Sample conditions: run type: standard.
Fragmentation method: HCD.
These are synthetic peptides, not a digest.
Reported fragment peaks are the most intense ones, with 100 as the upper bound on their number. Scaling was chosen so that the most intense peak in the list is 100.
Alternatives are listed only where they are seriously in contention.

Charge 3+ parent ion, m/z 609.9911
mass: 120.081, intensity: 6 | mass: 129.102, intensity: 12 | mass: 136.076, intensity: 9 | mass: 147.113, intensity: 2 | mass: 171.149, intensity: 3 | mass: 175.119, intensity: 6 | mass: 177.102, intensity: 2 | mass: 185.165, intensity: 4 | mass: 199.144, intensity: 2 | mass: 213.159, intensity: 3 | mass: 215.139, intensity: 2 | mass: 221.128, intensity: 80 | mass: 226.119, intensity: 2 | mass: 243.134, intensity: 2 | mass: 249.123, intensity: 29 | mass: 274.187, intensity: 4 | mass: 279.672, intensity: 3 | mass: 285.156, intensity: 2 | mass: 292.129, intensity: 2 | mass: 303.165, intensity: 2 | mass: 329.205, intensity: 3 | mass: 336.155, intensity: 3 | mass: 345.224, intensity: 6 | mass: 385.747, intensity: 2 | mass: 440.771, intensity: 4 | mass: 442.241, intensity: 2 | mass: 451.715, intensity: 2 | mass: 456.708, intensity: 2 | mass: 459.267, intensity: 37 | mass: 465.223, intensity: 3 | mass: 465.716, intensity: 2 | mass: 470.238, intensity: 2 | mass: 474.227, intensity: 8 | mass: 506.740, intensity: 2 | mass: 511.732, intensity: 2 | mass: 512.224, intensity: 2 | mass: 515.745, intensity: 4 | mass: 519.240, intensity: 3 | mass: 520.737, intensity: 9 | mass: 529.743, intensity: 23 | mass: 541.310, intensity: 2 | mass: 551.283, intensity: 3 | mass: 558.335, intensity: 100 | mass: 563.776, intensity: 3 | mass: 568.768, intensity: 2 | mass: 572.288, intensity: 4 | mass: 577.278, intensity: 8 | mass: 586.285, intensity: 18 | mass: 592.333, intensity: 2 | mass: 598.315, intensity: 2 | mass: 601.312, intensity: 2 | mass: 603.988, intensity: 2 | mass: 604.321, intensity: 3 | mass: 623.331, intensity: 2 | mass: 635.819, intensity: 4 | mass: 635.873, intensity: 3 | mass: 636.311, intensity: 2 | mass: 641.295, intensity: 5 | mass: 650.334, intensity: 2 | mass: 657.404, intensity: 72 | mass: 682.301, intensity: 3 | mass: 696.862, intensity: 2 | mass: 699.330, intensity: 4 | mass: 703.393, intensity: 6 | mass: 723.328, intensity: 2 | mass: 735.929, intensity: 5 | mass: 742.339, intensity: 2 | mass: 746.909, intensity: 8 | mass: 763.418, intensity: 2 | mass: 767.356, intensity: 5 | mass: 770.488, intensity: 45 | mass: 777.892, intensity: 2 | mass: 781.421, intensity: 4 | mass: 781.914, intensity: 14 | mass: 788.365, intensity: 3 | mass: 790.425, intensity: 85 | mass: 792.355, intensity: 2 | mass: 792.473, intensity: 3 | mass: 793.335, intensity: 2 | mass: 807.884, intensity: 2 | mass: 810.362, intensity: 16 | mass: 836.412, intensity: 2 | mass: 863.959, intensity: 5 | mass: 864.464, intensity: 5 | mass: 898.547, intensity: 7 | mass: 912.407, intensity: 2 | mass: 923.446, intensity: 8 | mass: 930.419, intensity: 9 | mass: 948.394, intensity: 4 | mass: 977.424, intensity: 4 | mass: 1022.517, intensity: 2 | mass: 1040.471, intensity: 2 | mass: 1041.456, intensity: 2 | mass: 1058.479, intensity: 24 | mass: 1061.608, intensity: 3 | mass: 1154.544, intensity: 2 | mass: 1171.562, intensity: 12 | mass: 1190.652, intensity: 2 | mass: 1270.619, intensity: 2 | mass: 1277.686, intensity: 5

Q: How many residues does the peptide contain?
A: 16 residues in total.

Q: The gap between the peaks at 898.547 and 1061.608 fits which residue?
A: The step is 163.061; tyrosine (Y) has residue mass 163.063 and matches it.

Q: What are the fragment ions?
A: y1 = 175.119, y2 = 274.187, y3 = 345.224, y4 = 459.267, y5 = 558.335, y5(2+) = 279.672, y6 = 657.404, y6(2+) = 329.205, y7 = 770.488, y7(2+) = 385.747, y8 = 898.547, y9 = 1061.608, y10 = 1190.652, y11 = 1277.686, y12(2+) = 703.393, y13(2+) = 746.909, y14(2+) = 790.425, y15(2+) = 863.959, b2 = 249.123, b3 = 336.155, b5 = 551.283, b7 = 767.356, b8 = 930.419, b8(2+) = 465.716, b9 = 1058.479, b9(2+) = 529.743, b10 = 1171.562, b10(2+) = 586.285, b11 = 1270.619, b11(2+) = 635.819, b14(2+) = 777.892, y4-NH3 = 442.241, y5-NH3 = 541.310, y14-H2O(2+) = 781.421, y14-NH3(2+) = 781.914, b8-H2O = 912.407, b8-H2O(2+) = 456.708, b9-H2O = 1040.471, b9-NH3 = 1041.456, b9-H2O(2+) = 520.737, b10-NH3 = 1154.544, b10-H2O(2+) = 577.278, a2 = 221.128, p-H2O(3+) = 603.988, p-NH3(3+) = 604.321, VV-CO internal = 171.149, LV-CO internal = 185.165, VV internal = 199.144, LV internal = 213.159, VNA internal = 285.156, YQ internal = 292.129, SSK internal = 303.165, imm(F) = 120.081, imm(Y) = 136.076, y15(2+) isotope = 864.464

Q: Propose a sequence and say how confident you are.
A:
* TFSSKSEYQLVVNAVR (prob. 99%)

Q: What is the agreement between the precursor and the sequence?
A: theoretical_mz=609.9915; error=-0.7 ppm.

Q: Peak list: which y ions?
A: y1, y2, y3, y4, y5, y6, y7, y8, y9, y10, y11, y12, y13, y14 and y15.

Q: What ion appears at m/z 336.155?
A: Assignment for m/z 336.155: b3, i.e. the first 3 residues (TFS), charge 1+.

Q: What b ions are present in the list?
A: b2, b3, b5, b7, b8, b9, b10, b11 and b14.